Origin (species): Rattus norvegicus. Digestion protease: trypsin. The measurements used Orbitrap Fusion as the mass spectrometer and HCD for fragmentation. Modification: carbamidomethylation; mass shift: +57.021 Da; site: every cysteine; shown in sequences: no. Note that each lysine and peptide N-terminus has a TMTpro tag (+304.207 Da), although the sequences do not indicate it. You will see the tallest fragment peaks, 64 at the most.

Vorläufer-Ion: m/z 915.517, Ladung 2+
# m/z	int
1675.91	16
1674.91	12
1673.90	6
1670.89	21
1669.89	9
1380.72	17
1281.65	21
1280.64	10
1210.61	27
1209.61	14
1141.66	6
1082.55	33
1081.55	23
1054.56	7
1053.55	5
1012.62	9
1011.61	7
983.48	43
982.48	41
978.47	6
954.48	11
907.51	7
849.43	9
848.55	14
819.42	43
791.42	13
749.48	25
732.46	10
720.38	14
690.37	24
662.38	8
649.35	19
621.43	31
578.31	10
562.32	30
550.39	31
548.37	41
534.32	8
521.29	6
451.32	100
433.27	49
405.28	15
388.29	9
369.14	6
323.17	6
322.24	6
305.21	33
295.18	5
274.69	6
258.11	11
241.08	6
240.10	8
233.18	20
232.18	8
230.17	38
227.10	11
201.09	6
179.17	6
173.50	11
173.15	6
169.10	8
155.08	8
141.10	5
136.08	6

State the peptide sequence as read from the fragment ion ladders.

Since the precursor at m/z 915.517 has charge 2+, its neutral mass is 1829.019 Da.

y-ion ladder, read starting at the C-terminus, from H2O plus a proton (19.018):
y1 451.32: +432.30 = K(+304.21)
y2 550.39: +99.07 = V
y3 621.43: +71.04 = A
y4 749.48: +128.05 = Q
y5 848.55: +99.07 = V
y6 1011.61: +163.06 = Y
From the last y ion to the whole peptide (MH+): 818.42 = a gap, left open

b series, N-terminal residue first, counted from a proton (1.007):
b1 433.27: +432.26 = Q with the terminal +304.21
b2 562.32: +129.05 = E
b3 690.37: +128.05 = Q
b4 819.42: +129.05 = E
b5 982.48: +163.06 = Y
b6 1081.55: +99.07 = V
b7 1209.61: +128.06 = Q
b8 1280.64: +71.03 = A
MH+ - H2O - last b ion: 531.38 = a mass that would fit K(+304.21) + V

Calculated mass 1829.018 Da; matched peptide QEQEYVQAVK.

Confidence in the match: confident, 99%
Ion assignments: 136.08 imm Y | 240.10 EQ-H2O internal | 258.11 EQ internal | 305.21 tag ion | 405.28 a(1) | 433.27 b(1) | 451.32 y(1) | 534.32 a(2) | 550.39 y(2) | 562.32 b(2) | 621.43 y(3) | 662.38 a(3) | 690.37 b(3) | 732.46 y(4)-NH3 | 749.48 y(4) | 791.42 a(4) | 819.42 b(4) | 848.55 y(5) | 954.48 a(5) | 982.48 b(5) | 983.48 b(5) iso1 | 1011.61 y(6) | 1012.62 y(6) iso1 | 1053.55 a(6) | 1081.55 b(6) | 1209.61 b(7) | 1280.64 b(8)